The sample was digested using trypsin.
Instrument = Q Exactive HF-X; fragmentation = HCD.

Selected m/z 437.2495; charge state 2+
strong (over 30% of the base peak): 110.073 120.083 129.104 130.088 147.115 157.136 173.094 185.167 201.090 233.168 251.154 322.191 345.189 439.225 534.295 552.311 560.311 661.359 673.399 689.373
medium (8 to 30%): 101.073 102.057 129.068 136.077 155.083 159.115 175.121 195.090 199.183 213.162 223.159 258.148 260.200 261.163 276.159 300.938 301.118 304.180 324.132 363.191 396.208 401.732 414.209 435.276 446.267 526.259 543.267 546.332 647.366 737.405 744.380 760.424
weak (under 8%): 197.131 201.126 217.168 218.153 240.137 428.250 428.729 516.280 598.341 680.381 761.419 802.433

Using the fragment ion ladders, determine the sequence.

Precursor m/z 437.2495, charge 2+, neutral mass 872.484 Da.

y ladder from the C-terminus, baseline water + proton = 19.018:
y1 147.115: +128.097 = K
y2 276.159: +129.044 = E
y3 439.225: +163.066 = Y
y4 552.311: +113.086 = L/I
y5 689.373: +137.062 = H
MH+ minus the last y ion: 184.12 = a gap that may be A + L/I (this step gives no order)

b ladder, starting at 1.007 for a proton, read from the N-terminus:
b ion 322.191: +321.184 = an open gap
b ion 435.276: +113.085 = L/I
b ion 598.341: +163.065 = Y
MH+ less water exceeds the last b ion by 257.14, corresponding to a gap that may be E + K, or R + T (this step gives no order)

Combined: (184.12 Da)HLYEK. These steps give only the mass of each gap. L = Leu or Ile.

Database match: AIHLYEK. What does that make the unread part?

AI accounts for the 184.12 gap (calc. 184.121).
Its calculated mass is 872.476 Da, and the precursor gives 872.484.

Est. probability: 0.99
Labelled peaks: 147.12 y1, 276.16 y2, 439.23 y3, 552.31 y4, 689.37 y5, 345.19 y5 2+, 401.73 y6 2+, 322.19 b3, 435.28 b4, 598.34 b5, 129.10 y1-H2O, 130.09 y1-NH3, 258.15 y2-H2O, 534.30 y4-H2O, 304.18 b3-H2O, 157.14 a2, 428.25 precursor-H2O 2+, 543.27 int(HLYE), 102.06 imm. E, 110.07 imm. H, 136.08 imm. Y